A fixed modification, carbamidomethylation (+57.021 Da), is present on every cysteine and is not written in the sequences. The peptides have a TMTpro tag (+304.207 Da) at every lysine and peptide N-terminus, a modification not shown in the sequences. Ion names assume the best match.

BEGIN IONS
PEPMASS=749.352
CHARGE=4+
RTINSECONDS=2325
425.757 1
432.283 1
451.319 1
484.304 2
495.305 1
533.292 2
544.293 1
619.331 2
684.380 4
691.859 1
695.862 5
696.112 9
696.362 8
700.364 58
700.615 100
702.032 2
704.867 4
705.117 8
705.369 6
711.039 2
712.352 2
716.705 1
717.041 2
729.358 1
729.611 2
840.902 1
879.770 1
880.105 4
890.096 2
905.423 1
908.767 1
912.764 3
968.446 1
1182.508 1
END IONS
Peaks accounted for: y1+ at 451.319; y5++ at 425.757; y10++ at 712.352; y12++ at 840.902; y13++ at 905.423; y15-H3PO4++ at 968.446; b3-H3PO4++ at 432.283; b5-H3PO4++ at 544.293
Possible identities:
1. KGS[Phospho]GS[Phospho]EQEGEEEEGGERK [high]
PTMs: phosphorylation on S3 and phosphorylation on S5 | Theoretical neutral mass: 2993.3838 Da | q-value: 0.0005 | Taxon: Mus musculus | Precursor neutral mass: 2993.379 Da

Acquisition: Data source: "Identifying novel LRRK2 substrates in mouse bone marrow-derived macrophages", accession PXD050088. Source organism: Mus musculus. Sample conditions: material: bone marrow-derived macrophages. Enzymatic digestion was performed using trypsin. Setup: Orbitrap Eclipse, CID.